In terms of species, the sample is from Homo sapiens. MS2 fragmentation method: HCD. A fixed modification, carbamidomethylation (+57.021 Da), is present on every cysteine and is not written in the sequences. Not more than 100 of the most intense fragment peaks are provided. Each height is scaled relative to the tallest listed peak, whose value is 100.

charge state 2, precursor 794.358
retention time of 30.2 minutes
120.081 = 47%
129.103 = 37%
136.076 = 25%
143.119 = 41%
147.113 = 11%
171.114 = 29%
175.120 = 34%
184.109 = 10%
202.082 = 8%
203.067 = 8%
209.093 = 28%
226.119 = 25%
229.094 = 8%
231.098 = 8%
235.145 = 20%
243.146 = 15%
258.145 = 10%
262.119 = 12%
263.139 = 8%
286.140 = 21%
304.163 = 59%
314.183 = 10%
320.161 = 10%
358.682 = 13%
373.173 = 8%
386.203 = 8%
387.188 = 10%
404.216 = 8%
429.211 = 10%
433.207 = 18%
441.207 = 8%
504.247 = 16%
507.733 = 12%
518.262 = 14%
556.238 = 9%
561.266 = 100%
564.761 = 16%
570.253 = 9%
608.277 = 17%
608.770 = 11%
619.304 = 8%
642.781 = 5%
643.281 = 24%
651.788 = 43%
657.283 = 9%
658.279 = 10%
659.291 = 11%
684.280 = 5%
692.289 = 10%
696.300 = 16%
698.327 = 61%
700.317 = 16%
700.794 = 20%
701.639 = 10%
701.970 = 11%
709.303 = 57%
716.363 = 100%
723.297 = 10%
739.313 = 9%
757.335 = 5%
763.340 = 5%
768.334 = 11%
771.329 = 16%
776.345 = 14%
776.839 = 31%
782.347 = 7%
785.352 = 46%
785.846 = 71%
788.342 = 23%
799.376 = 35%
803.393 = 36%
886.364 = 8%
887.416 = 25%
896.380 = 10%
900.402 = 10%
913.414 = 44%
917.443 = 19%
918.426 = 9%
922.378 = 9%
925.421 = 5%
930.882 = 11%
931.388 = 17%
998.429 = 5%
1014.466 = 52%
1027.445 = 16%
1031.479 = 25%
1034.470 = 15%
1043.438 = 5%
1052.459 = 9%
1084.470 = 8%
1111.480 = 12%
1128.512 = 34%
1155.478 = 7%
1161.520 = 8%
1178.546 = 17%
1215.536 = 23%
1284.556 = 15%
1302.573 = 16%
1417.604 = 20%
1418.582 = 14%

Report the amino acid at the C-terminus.
The residue is arginine (R).

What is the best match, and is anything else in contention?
{"GIDSSNTNTHGAEER": "very strong"}

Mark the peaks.
y1 175.12, y2 304.16, y3 433.21, y4 504.25, y5 561.27, y6 698.33, y7 799.38, y8 913.41, y9 1014.47, y9++ 507.73, y10 1128.51, y10++ 564.76, y11 1215.54, y11++ 608.28, y12 1302.57, y12++ 651.79, y13 1417.60, y13++ 709.30, b2 171.11, b3 286.14, b4 373.17, b10 1027.45, b11 1084.47, b13 1284.56, b13++ 642.78, y7-NH3 782.35, y8-NH3 896.38, y10-NH3 1111.48, y12-NH3++ 643.28, y13-NH3++ 700.79, y14-NH3++ 757.34, b6-H2O 556.24, b7-H2O 657.28, b7-NH3 658.28, b8-H2O 771.33, a2 143.12, a3 258.15, precursor-H2O++ 785.35, precursor-NH3++ 785.85, int. SN 202.08, int. DS 203.07

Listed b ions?
b2, b3, b4, b10, b11 and b13.

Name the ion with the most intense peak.
You are looking at y5 at m/z 561.266, which corresponds to the last 5 residues (GAEER), charge 1+.

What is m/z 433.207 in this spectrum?
The identity of the m/z 433.207 peak is y3: the last 3 residues (EER), charge 1+.